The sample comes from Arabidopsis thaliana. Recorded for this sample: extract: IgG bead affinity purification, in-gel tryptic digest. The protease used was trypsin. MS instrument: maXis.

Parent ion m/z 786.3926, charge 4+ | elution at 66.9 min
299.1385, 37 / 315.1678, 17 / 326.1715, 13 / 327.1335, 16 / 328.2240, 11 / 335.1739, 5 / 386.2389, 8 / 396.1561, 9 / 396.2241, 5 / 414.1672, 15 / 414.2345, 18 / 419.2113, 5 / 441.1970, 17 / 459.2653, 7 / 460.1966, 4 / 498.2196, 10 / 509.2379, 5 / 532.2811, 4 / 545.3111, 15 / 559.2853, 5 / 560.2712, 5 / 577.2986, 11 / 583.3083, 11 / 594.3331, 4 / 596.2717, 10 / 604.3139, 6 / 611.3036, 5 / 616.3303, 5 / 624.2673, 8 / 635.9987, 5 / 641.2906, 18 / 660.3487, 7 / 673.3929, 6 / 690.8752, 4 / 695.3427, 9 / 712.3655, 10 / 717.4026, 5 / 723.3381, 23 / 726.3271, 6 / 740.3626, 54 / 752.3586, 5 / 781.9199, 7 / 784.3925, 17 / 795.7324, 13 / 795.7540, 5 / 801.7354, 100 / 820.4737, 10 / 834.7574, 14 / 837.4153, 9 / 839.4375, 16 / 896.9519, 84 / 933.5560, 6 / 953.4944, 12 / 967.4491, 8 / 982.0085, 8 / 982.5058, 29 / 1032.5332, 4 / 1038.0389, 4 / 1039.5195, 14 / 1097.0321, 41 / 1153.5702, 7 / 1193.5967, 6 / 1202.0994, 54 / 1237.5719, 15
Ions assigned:
y3 +MGK	335.1739
y5 +PI	545.3111
y7 +FK	820.4737
y8 +L	933.5560
y12++	717.4026
y13++ +E	781.9199
y14++ +D	839.4375
y15++ +D	896.9519
y16++ +I	953.4944
y16+++	635.9987
y17++ +G	982.0085
y18++ +D	1039.5195
y19++ +D	1097.0321
y20++ +L	1153.5702
y21++ +P	1202.0994
y21+++	801.7354
y22+++ +V	834.7574
b2 +YY	327.1335
b3 +S	414.1672
b5 +LN	641.2906
b6 +V	740.3626
b7 +P	837.4153
b11	1237.5719
y21-NH3++	1193.5967
b3-H2O	396.1561
b4-H2O	509.2379
b5-NH3	624.2673
b6-NH3	723.3381
a2	299.1385
a6	712.3655
SLN internal	315.1678
PLD internal	326.1715
SLNV internal	414.2345
PLDD internal	441.1970
PLDDG internal	498.2196
PLDDGI internal	611.3036
Candidate: YYSLNVPLDDGIDDESYHLLFKPIMGK
How sure: almost certain, 99%
PTMs: none
Calculated monoisotopic mass: 3141.5369 Da
Explained intensity: 76%
Bond coverage: 17 of 26
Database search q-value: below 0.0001
Measured neutral mass: 3141.541 Da